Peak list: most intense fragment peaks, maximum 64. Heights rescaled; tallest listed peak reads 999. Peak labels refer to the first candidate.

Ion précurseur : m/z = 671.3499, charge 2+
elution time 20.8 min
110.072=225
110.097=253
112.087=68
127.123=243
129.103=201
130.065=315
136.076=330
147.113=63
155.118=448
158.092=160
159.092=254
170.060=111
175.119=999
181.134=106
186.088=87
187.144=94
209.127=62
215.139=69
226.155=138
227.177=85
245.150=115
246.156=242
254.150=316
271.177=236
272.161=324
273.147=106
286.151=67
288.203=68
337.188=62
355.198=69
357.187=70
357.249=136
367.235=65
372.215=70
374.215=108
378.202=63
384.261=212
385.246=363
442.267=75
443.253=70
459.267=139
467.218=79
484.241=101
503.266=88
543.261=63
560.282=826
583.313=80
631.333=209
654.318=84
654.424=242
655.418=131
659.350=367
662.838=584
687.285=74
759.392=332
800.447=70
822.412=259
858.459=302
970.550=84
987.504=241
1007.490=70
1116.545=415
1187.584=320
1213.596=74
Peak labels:
immonium R-NH3 112.087
a1 127.123
b1 155.118
y1-NH3 158.092
immonium W 159.092
y1 175.119
b2-NH3 209.127
b2 226.155
y2-NH3 286.151
b3-H2O 337.188
b3 355.198
y3-NH3 357.187
y3 374.215
b4-NH3 467.218
b4 484.241
b5 583.313
y5 631.333
p-NH3 2+ 662.838
y6 759.392
y7 858.459
y8 987.504
y9 1116.545
y10 1187.584
Candidates, best first:
#1 (+26)-KAEEVQAWAQR	90%
Modifications: an acetaldehyde adduct on the N-terminus
Matched intensity: 44%
Order not shown by the fragments: A7-W8, A9-Q10

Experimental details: Sample species: Homo sapiens. Sample details: strain: HEK293T; material: cells; treatment: bait: NME4. Proteins were proteolysed with trypsin. Fragmentation: HCD; instrument: Q Exactive HF.